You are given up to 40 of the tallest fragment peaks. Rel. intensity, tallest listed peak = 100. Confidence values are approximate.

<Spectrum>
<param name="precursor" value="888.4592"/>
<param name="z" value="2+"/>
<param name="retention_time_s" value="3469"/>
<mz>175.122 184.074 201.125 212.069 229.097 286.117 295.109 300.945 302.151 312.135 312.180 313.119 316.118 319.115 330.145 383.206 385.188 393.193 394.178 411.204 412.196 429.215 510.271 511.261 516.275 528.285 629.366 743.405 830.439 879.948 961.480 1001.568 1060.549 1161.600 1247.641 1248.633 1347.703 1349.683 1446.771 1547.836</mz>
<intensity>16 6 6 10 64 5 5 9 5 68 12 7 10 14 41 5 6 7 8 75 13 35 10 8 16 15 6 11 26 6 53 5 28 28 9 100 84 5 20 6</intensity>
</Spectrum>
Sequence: NNTVVSTVMSNLGFHR
Confidence in the match: secure
Mods: none
Chemical formula: C75H122N24O24S
Precursor mass error: +14.3 ppm
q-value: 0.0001
Neutral mass: 1774.904 Da
Order taken from the database: G13-F14
Annotated peaks: 1248.633 (y11), 1347.703 (y12), 411.204 (b4-H2O), 312.135 (b3-H2O), 229.097 (b2), 961.480 (y8), 330.145 (b3), 429.215 (b4), 1161.600 (y10), 1060.549 (y9), 830.439 (y7), 1446.771 (y13), 516.275 (y4), 175.122 (y1), 528.285 (b5), 312.180 (y2), 743.405 (y6), 510.271 (b5-H2O), 212.069 (b2-NH3), 511.261 (b5-NH3), 313.119 (b3-NH3), 879.948 (prec-NH3++), 629.366 (y5), 201.125 (internal-TV), 302.151 (a3)

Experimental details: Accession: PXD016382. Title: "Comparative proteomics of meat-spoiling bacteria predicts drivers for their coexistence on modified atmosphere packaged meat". Recorded for this sample: material: bacterial cells; medium: meat simulation medium; time: exponential growth phase. Proteins were digested with trypsin. Tandem mass spectra were obtained on Q Exactive HF-X by means of HCD fragmentation.